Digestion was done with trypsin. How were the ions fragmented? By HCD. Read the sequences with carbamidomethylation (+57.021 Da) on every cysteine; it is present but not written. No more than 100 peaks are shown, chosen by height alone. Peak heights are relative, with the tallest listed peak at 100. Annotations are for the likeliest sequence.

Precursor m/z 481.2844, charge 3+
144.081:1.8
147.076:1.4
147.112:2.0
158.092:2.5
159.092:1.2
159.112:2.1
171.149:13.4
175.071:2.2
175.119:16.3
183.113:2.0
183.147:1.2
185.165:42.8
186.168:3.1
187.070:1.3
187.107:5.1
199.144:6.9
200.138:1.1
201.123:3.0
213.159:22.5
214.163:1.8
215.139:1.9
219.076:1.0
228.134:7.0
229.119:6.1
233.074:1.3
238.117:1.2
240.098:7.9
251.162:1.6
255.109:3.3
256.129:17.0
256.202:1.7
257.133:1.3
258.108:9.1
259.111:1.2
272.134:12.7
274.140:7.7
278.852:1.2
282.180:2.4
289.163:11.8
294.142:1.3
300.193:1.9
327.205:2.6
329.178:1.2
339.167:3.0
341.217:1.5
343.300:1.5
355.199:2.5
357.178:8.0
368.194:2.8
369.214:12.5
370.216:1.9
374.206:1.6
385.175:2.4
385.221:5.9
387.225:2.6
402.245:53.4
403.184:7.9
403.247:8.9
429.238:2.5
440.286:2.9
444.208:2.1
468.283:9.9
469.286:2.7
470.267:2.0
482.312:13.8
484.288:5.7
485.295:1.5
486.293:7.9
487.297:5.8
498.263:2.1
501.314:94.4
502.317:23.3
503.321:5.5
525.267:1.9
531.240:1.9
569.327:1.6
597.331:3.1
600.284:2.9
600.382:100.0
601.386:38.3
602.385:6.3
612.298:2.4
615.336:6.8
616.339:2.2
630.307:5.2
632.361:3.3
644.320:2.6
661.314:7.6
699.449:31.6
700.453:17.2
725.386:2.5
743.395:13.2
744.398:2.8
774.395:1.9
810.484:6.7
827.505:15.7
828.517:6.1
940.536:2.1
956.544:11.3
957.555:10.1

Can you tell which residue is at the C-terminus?
The residue is arginine (R).

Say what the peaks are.
175.119 y1 +R
289.163 y2 +N
402.245 y3 +L
501.314 y4 +V
251.162 y4²⁺
600.382 y5 +V
699.449 y6 +V
827.505 y7 +Q
956.544 y8 +E
213.159 b2 +IV
300.193 b3 +S
387.225 b4 +S
486.293 b5 +V
615.336 b6 +E
743.395 b7 +Q
158.092 y1-NH3
272.134 y2-NH3
385.221 y3-NH3
484.288 y4-NH3
810.484 y7-NH3
470.267 y8-NH3²⁺
282.180 b3-H2O
369.214 b4-H2O
468.283 b5-H2O
597.331 b6-H2O
725.386 b7-H2O
185.165 a2
147.076 internal SS-CO
159.112 internal VS-CO
171.149 internal VV-CO
175.071 internal SS
187.107 internal VS
199.144 internal VV
200.138 internal QV-CO
201.123 internal VE-CO
228.134 internal QV
229.119 internal VE
240.098 internal EQ-H2O
256.129 internal VSS-H2O
258.108 internal EQ
274.140 internal VSS
327.205 internal QVV
339.167 internal VEQ-H2O
357.178 internal VEQ
403.184 internal SSVE
444.208 internal SVEQ
186.168 a2 M+1
214.163 b2 M+1
257.133 internal VSS-H2O M+1
259.111 internal EQ M+1
370.216 b4-H2O M+1
403.247 y3 M+1
469.286 b5-H2O M+1
485.295 y4-NH3 M+1
502.317 y4 M+1
503.321 y4 M+2
601.386 y5 M+1
602.385 y5 M+2
616.339 b6 M+1
700.453 y6 M+1
744.398 b7 M+1
957.555 y8 M+1

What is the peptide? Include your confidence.
IVSSVEQVVVLNR [99%]